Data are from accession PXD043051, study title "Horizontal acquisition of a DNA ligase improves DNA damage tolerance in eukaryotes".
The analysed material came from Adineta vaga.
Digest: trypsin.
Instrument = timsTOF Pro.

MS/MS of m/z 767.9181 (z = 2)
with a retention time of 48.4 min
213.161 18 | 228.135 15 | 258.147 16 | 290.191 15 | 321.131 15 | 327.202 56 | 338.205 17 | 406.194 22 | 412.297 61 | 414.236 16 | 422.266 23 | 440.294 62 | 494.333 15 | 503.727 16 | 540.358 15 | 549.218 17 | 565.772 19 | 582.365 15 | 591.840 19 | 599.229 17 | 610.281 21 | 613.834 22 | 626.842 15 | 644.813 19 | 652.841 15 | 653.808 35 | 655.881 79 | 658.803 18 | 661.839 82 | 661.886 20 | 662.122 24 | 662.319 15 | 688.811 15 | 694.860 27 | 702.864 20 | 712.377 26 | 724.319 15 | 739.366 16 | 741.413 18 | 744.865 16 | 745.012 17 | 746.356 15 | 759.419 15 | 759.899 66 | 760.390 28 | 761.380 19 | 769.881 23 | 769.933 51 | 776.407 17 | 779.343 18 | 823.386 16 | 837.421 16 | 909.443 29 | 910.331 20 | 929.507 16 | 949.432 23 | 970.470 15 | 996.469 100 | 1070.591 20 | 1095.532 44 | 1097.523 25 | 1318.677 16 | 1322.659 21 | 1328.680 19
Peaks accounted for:
y_9	909.443
y_10 +S	996.469
y_11 +V	1095.532
y_13 +NI	1322.659
y_13²⁺	661.839
b_2 +IV	213.161
b_3 +N	327.202
b_4 +I	440.294
y_13-H2O²⁺	652.841
y_14-NH3²⁺	702.864
b_9-H2O	929.507
internal-NIVS	414.236
Likeliest peptide: IVNIVSGELNNAAAK plus a sodium ion in place of a proton (+21.982 Da), site not determined, 40%
Precursor neutral mass: 1533.822 Da